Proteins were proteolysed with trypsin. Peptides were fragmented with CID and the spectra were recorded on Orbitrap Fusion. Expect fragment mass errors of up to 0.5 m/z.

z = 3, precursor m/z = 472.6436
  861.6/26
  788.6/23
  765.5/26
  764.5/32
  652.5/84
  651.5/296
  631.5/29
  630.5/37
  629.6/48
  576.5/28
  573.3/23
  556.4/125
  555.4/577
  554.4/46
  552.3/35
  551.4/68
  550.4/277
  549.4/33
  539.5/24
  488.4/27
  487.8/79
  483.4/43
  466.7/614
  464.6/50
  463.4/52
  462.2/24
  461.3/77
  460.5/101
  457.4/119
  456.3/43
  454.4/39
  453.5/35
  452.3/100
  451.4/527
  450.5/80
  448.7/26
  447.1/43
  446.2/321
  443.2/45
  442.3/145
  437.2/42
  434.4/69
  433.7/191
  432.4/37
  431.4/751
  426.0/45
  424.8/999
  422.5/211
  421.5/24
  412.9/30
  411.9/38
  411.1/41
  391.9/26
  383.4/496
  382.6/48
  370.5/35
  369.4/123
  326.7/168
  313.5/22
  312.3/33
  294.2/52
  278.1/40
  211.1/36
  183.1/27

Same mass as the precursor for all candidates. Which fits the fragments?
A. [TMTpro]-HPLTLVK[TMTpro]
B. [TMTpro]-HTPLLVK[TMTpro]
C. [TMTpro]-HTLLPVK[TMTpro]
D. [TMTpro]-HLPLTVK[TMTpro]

D, peptide [TMTpro]-HLPLTVK[TMTpro].

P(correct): 99%
Ions assigned: 424.8 b5-H2O++; 431.4 y5++; 466.7 p-H2O+++; 555.4 b2+; 451.4 y1+; 651.5 y3+; 550.4 y2+; 422.5 y5-H2O++; 433.7 b5++; 326.7 b3++ or y3++; 442.3 b1+; 556.4 b2+ isotope; 452.3 y1+ isotope; 551.4 y2+ isotope; 443.2 b1+ isotope; 483.4 b6++; 764.5 y4+; 861.6 y5+